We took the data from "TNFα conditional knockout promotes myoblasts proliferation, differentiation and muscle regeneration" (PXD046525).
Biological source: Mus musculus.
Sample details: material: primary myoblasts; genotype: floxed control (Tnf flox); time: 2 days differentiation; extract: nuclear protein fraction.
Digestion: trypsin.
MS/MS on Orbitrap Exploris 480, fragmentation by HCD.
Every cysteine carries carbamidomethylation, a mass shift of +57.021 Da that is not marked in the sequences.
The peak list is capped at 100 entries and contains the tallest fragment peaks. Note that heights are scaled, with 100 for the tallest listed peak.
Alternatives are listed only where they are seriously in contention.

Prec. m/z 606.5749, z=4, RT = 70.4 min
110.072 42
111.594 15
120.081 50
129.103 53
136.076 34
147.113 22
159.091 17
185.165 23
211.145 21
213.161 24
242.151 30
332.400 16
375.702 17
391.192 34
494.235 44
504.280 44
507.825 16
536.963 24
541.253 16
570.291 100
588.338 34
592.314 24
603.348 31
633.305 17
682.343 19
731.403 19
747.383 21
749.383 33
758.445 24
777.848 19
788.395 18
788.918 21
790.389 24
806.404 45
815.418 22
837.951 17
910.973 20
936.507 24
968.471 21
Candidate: KQHQLDMEALKQELQVLSER - probable
Mods: none | Molecular formula: C103H175N31O34S | Mass error: +2.7 ppm | Share of listed intensity explained: 33% | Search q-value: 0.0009 | Taxon: Mus musculus
Marked peaks: 391.192 [y3]; 504.280 [y4]; 603.348 [y5]; 731.403 [y6]; 375.702 [b6++]; 541.253 [b9++]; 790.389 [b13++]; 910.973 [b15++]; 120.081 [b2-H2O++]; 837.951 [b14-H2O++]; 494.235 [int. HQLD]; 110.072 [H immonium]